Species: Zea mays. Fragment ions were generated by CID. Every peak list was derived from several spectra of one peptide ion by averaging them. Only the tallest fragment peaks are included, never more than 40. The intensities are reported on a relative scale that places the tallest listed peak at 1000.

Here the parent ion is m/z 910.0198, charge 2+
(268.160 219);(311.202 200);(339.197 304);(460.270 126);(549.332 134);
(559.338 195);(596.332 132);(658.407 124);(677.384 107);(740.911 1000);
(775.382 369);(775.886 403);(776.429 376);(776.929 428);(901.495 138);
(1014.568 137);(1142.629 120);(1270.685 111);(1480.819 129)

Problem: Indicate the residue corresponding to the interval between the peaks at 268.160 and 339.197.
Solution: For a gap of 71.037, the match is alanine (A), with residue mass 71.037.

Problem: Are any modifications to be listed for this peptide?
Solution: None to report.

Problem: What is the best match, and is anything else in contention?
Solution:
1) GPLAPIQQEQVVVELAK: 99%

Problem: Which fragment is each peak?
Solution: 460.27 (y4) | 559.34 (y5 +V) | 658.41 (y6 +V) | 1014.57 (y9 +EQV) | 1142.63 (y10 +Q) | 1270.69 (y11 +Q) | 1480.82 (y13 +PI) | 740.91 (y13 2+) | 776.43 (y14 2+ +A) | 268.16 (b3 +GPL) | 339.20 (b4 +A) | 549.33 (b6 +PI) | 677.38 (b7 +Q) | 311.20 (a4) | 901.50 (precursor-NH3 2+) | 776.93 (y14 2+ isotope)

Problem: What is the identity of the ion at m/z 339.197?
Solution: The peak at m/z 339.197 is the ion b4, which here means the first 4 residues (GPLA), charge 1+.

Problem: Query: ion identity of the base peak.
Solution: Peak m/z 740.911 -> y13 2+: the last 13 residues (PIQQEQVVVELAK), charge 2+.

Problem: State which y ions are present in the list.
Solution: y4, y5, y6, y9, y10, y11, y13 and y14.